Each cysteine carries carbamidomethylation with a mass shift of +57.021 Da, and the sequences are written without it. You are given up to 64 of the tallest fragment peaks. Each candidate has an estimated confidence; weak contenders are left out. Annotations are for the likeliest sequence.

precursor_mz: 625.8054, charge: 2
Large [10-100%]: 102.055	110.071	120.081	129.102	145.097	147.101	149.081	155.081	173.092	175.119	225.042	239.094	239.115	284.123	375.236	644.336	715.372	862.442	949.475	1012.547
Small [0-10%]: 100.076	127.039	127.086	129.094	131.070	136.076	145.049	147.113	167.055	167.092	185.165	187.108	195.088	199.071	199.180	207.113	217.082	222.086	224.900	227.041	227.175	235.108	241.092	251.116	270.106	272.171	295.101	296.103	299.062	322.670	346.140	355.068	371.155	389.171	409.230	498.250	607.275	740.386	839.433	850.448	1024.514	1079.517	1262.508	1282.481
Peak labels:
y1+ +R: 175.119
y3+ +TV: 375.236
y6+ +PGD: 644.336
y6++: 322.670
y7+ +A: 715.372
y8+ +F: 862.442
y9+ +S: 949.475
b2+ +AT: 173.092
b4+ +ES: 389.171
b6+ +FA: 607.275
b2-H2O+: 155.081
b3-H2O+: 284.123
b4-H2O+: 371.155
a2+: 145.097
int ES-H2O: 199.071
int SF-CO: 207.113
int ES: 217.082
int SF: 235.108
int PGD: 270.106
immonium E: 102.055
immonium F: 120.081
Top candidate: ATESFAPGDTVR, 99%
PTMs: none
Calculated monoisotopic mass: 1249.5939 Da
Mass error: +1.9 ppm
Intensity explained: 55%
Bond coverage: 7 of 11
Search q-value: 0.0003
Cleavage: one end was not made by the enzyme

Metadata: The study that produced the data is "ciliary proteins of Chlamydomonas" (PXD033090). Organism(s): Chlamydomonas reinhardtii. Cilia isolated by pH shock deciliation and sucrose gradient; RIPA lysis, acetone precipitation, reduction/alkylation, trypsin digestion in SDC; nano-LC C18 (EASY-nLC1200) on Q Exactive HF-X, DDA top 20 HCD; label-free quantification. Sample conditions: strain: 21gr (CC-1690, mt+); genotype: wild type; material: cilia. Protease used: trypsin. Note that fragmentation was by HCD.